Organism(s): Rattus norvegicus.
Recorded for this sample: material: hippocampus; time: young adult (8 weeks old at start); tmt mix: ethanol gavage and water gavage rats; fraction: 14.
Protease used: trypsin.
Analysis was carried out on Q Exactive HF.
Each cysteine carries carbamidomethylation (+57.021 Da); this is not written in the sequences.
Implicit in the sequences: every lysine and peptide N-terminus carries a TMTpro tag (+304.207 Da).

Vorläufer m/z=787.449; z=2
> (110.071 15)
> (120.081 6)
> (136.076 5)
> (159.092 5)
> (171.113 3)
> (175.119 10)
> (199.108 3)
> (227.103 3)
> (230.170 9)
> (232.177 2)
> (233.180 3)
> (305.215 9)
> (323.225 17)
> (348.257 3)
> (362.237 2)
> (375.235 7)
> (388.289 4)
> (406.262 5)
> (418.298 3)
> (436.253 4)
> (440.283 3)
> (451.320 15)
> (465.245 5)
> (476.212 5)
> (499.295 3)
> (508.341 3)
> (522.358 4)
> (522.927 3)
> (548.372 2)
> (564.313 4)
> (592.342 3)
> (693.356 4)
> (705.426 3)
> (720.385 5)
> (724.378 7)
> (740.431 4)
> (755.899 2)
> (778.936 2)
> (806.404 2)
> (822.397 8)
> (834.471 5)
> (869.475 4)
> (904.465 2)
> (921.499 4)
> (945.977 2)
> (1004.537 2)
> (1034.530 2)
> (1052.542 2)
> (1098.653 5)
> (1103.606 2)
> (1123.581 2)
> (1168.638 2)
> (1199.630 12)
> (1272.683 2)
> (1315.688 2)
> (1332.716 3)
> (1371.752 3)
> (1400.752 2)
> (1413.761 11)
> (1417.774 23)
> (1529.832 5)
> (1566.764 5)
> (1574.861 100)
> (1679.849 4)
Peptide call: TWLESMAK, 0.99
Mods: only the fixed ones
Calculated mass: 1572.8831 Da
Explained intensity: 17%
Bond coverage: 7 of 7
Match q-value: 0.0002
Source protein: Dedicator of cytokinesis 10 (Dock10, A0ABK0KZN9)
Organism: Rattus norvegicus
Residues the ladder does not order: none
Annotated peaks:
> (110.071 15) = none
> (120.081 6) = none
> (136.076 5) = none
> (159.092 5) = imm W
> (171.113 3) = none
> (175.119 10) = none
> (199.108 3) = none
> (227.103 3) = none
> (230.170 9) = none
> (232.177 2) = none
> (233.180 3) = none
> (305.215 9) = intact tag
> (323.225 17) = none
> (348.257 3) = none
> (362.237 2) = none
> (375.235 7) = none
> (388.289 4) = none
> (406.262 5) = b1
> (418.298 3) = none
> (436.253 4) = none
> (440.283 3) = none
> (451.320 15) = y1
> (465.245 5) = none
> (476.212 5) = none
> (499.295 3) = none
> (508.341 3) = none
> (522.358 4) = y2
> (522.927 3) = none
> (548.372 2) = none
> (564.313 4) = none
> (592.342 3) = b2
> (693.356 4) = none
> (705.426 3) = b3
> (720.385 5) = none
> (724.378 7) = none
> (740.431 4) = y4
> (755.899 2) = none
> (778.936 2) = parent-NH3(2+)
> (806.404 2) = none
> (822.397 8) = none
> (834.471 5) = b4
> (869.475 4) = y5
> (904.465 2) = none
> (921.499 4) = b5
> (945.977 2) = none
> (1004.537 2) = none
> (1034.530 2) = b6-H2O
> (1052.542 2) = b6
> (1098.653 5) = none
> (1103.606 2) = none
> (1123.581 2) = b7
> (1168.638 2) = y7
> (1199.630 12) = none
> (1272.683 2) = none
> (1315.688 2) = none
> (1332.716 3) = none
> (1371.752 3) = none
> (1400.752 2) = none
> (1413.761 11) = none
> (1417.774 23) = none
> (1529.832 5) = none
> (1566.764 5) = none
> (1574.861 100) = none
> (1679.849 4) = none